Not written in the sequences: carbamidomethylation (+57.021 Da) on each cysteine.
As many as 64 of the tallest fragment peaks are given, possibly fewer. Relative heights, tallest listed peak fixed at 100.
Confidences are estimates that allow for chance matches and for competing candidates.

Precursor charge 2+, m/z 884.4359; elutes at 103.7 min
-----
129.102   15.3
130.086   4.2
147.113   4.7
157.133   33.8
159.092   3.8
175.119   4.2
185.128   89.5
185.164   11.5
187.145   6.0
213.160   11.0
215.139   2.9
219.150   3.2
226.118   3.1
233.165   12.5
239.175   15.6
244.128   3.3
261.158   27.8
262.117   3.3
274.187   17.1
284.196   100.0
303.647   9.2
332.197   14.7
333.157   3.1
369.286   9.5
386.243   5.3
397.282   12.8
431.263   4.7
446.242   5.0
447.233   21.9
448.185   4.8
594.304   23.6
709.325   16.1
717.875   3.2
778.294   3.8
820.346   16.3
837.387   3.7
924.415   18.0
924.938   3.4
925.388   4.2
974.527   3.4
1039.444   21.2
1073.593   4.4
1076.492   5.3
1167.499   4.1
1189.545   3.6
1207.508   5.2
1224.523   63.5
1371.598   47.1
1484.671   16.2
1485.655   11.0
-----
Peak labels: 147.113 y1; 261.158 y2; 447.233 y3; 594.304 y4; 709.325 y5; 837.387 y6; 924.415 y7; 1039.444 y8; 1167.499 y9; 1224.523 y10; 1371.598 y11; 1484.671 y12; 185.128 b2; 284.196 b3; 397.282 b4; 129.102 y1-H2O; 130.086 y1-NH3; 244.128 y2-NH3; 1207.508 y10-NH3; 157.133 a2; 369.286 a4; 185.164 internal LV-CO; 213.160 internal LV; 333.157 internal FGQ; 446.242 internal LFGQ; 159.092 imm(W)
Interpretation: ALVLFGQDSQDFWNK
Probability: 0.99
PTMs: none
Monoisotopic mass: 1766.8628 Da
Precursor mass error: -3.1 ppm
Explained intensity: 78%
Species: Streptococcus mutans

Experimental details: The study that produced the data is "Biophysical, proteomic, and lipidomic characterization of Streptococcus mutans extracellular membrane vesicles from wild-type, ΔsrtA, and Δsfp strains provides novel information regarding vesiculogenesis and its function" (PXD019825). Sample origin: Streptococcus mutans serotype C. Recorded for this sample: material: cytoplasmic membrane; medium: Terleckyj defined medium; genotype: sfp deletion. The enzyme used for digestion was trypsin. MS instrument: Q Exactive HF.